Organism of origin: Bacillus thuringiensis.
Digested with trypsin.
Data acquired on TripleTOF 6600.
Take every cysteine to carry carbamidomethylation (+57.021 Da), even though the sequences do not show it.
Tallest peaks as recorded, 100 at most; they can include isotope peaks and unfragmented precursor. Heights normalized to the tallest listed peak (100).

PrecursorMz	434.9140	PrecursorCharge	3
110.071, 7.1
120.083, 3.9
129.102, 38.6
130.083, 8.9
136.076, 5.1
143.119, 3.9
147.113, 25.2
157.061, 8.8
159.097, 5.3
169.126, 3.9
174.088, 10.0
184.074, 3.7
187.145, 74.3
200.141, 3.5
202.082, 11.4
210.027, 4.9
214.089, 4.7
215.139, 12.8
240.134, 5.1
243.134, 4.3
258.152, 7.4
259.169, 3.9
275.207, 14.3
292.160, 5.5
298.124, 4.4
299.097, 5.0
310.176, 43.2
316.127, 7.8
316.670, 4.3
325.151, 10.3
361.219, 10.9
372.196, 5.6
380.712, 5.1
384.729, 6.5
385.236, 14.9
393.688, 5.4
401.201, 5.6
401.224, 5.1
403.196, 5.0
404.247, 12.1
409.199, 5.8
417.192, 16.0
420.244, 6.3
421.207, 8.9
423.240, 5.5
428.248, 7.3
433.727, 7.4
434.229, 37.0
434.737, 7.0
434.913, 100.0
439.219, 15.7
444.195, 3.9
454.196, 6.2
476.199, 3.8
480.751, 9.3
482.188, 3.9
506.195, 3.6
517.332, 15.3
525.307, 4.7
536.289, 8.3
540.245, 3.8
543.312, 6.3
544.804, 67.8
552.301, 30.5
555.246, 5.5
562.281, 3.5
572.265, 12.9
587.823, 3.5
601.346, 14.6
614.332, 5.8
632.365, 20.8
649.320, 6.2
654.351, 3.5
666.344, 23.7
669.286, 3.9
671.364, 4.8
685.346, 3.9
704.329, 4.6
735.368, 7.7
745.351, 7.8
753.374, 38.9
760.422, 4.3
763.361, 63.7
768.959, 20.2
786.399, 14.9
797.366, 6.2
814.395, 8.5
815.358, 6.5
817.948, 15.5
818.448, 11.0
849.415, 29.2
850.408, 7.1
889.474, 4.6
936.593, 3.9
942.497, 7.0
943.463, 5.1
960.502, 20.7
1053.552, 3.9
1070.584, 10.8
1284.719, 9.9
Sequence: TIKAEQDLEKK (almost certain, 99%)
Chemical formula: C56H99N15O20 | Monoisotopic mass: 1301.7191 Da | Bond coverage: 10 of 10 | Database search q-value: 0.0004 | Order not shown by the fragments: none
Ion assignments: 129.10 is y1-H2O, 147.11 is y1, 187.15 is a2, 215.14 is b2, 259.17 is y4(2+), 275.21 is y2, 372.20 is y6-NH3(2+), 380.71 is y6(2+), 404.25 is y3, 434.91 is parent(3+), 480.75 is y8(2+), 517.33 is y4, 525.31 is b5-H2O, 536.29 is y9-NH3(2+), 543.31 is b5, 544.80 is y9(2+), 601.35 is y10(2+), 632.37 is y5, 654.35 is b6-NH3, 671.36 is b6, 760.42 is y6, 786.40 is b7, 889.47 is y7, 942.50 is y8-H2O, 943.46 is y8-NH3, 960.50 is y8, 1070.58 is y9-H2O